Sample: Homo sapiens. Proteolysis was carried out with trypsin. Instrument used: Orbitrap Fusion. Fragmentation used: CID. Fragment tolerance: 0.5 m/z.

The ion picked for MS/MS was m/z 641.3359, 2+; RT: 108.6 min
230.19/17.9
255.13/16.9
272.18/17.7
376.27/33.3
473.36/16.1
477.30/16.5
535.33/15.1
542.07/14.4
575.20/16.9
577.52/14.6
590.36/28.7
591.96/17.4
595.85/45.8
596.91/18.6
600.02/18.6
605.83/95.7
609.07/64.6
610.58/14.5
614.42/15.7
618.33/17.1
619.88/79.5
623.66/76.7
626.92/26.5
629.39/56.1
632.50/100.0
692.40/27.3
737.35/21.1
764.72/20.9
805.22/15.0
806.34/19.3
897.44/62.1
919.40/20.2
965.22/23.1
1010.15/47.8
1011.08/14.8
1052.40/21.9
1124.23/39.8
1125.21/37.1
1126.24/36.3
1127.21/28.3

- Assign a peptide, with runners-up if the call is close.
  [+229.1629]-SC[+57.0215]LFC[+57.0215]IPR
Reliability: secure

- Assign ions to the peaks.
  y2 272.18 | y5 692.40 | b2 477.30 | b3 590.36 | b4 737.35 | b5 897.44 | y2-NH3 255.13 | p-H2O^2+ 632.50

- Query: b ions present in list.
  b2, b3, b4 and b5.

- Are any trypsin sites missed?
  No missed sites.